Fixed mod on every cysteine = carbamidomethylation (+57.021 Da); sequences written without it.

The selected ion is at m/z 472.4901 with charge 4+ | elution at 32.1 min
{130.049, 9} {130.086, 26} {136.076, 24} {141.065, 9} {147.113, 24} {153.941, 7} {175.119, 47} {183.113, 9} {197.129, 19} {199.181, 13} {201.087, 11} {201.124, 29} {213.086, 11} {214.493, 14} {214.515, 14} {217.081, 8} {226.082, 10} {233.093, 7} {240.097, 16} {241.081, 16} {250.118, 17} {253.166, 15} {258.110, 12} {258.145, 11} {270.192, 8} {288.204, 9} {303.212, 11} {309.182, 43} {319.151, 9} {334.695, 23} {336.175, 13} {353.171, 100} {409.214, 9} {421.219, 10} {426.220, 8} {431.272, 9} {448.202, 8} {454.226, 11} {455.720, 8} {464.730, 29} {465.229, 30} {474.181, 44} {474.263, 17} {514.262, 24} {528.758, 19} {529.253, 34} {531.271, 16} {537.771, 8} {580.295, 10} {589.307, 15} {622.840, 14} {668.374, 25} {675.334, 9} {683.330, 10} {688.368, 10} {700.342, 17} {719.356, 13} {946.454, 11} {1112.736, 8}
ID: KWEQQLQEEQEQKR [firm]
PTMs: none
Formula: C80H127N25O28
Matched intensity: 27%
Bonds covered: 8 of 13
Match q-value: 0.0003
From protein: LIM domain only protein 7 (LMO7, Q8WWI1)
Protein positions: 1349-1362
Organism: Homo sapiens
Precursor neutral mass: 1885.931 Da
Matched peaks: 175.119 [y1], 529.253 [y8-NH3^2], 465.229 [y7-H2O^2 isotope], 464.730 [y7-H2O^2], 514.262 [internal QEQK], 528.758 [y8-H2O^2], 700.342 [b5], 336.175 [y5-NH3^2], 303.212 [y2], 946.454 [y7], 688.368 [y5], 431.272 [y3], 409.214 [y6^2], 537.771 [y8^2], 426.220 [b3-H2O]

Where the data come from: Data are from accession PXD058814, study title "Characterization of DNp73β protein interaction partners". The sample comes from Homo sapiens. The study characterises the protein interaction partners of the p73 isoform DNp73beta. Saos-2 osteosarcoma cells were transduced with adenoviral vectors expressing DNp73beta, and co-immunoprecipitates were analysed by LC-MS/MS against control pull-downs, in two separate measurement batches. Experimental condition: strain: Saos-2; material: cells; extract: co-immunoprecipitate. Protease: trypsin. Mass spectrometer Q Exactive HF, fragmentation HCD.